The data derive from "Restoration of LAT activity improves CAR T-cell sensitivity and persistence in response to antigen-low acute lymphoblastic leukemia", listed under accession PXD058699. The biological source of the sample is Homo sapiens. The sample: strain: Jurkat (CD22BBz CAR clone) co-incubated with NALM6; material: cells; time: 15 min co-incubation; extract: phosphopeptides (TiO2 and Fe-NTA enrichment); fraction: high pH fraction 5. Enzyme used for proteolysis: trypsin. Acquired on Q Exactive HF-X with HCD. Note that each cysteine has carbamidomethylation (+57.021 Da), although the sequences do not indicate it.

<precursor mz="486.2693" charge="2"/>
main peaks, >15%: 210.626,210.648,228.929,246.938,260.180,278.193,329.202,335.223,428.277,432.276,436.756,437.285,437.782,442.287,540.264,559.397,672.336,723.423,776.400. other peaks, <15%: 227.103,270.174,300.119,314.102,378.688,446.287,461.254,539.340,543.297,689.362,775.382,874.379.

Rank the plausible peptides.
R[Label:13C(6)]PS[Phospho]LPPSK[Label:2H(4)] 0.99

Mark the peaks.
| m/z | ion |
|---|---|
| 260.180 | b2 |
| 270.174 | b5-H3PO4++ |
| 329.202 | b3-H3PO4 |
| 335.223 | y3 |
| 432.276 | y4 |
| 437.285 | parent-H3PO4++ |
| 442.287 | b4-H3PO4 |
| 539.340 | b5-H3PO4 |
| 540.264 | b4 |
| 723.423 | b7-H3PO4 |